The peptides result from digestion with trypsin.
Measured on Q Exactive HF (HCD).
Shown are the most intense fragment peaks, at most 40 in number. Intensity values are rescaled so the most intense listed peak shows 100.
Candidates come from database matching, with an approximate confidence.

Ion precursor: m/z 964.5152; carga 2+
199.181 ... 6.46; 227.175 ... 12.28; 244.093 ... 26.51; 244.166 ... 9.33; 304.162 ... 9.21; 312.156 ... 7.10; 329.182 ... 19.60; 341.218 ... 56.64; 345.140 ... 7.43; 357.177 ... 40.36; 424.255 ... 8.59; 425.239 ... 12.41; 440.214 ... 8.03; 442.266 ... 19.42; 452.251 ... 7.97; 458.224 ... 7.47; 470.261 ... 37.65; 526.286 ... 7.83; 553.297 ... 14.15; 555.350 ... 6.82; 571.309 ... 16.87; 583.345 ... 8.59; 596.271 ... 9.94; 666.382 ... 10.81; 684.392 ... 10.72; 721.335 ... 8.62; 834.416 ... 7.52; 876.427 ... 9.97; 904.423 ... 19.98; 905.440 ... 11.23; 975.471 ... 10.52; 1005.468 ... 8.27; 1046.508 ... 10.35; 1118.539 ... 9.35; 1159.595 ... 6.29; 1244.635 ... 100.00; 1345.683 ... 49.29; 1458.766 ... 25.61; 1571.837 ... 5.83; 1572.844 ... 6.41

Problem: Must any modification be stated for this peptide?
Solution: Yes, as follows: carbamidomethylation on C13.

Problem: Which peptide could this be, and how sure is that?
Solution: GADLLLTPELALC[Carbamidomethyl]GYPPK
How sure: very strong, 99%

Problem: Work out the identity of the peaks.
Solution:
| m/z | ion |
|---|---|
| 1244.635 | y11 |
| 341.218 | y3 |
| 1345.683 | y12 |
| 357.177 | b4 |
| 470.261 | b5 |
| 244.093 | b3 |
| 1458.766 | y13 |
| 329.182 | a4 |
| 442.266 | a5 |
| 227.175 | internal LL |
| 666.382 | b7-H2O |
| 684.392 | b7 |
| 244.166 | y2 |
| 721.335 | y6 |
| 583.345 | b6 |
| 452.251 | b5-H2O |
| 834.416 | y7 |
| 555.350 | a6 |
| 199.181 | internal LL-CO |
| 1572.844 | y14 isotope |
| 1571.837 | y14 |